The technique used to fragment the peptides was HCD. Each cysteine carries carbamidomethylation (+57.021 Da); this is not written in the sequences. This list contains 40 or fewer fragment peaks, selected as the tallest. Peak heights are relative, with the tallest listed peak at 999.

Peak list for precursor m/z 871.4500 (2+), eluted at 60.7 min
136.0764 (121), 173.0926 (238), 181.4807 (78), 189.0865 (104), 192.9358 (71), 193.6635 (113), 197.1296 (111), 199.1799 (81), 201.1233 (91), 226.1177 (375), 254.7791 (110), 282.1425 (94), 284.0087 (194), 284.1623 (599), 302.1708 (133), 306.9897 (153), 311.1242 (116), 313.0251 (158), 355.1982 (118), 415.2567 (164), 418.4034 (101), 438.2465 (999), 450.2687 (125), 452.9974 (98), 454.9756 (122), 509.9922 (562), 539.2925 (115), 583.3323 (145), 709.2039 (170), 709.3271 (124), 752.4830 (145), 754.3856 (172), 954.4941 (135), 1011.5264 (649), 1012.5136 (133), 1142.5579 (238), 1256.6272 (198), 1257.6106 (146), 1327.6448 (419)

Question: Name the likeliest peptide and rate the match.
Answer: STLLANMGSLSQTPGHK
Assignment confidence: confident, 99%

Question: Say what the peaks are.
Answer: y4 (438.2465) | y5 (539.2925) | y7 (754.3856) | y9 (954.4941) | y10 (1011.5264) | y11 (1142.5579) | y12 (1256.6272) | y13 (1327.6448) | b2 (189.0865) | b3 (302.1708) | b4 (415.2567) | b3-18 (284.1623) | int. SL (201.1233)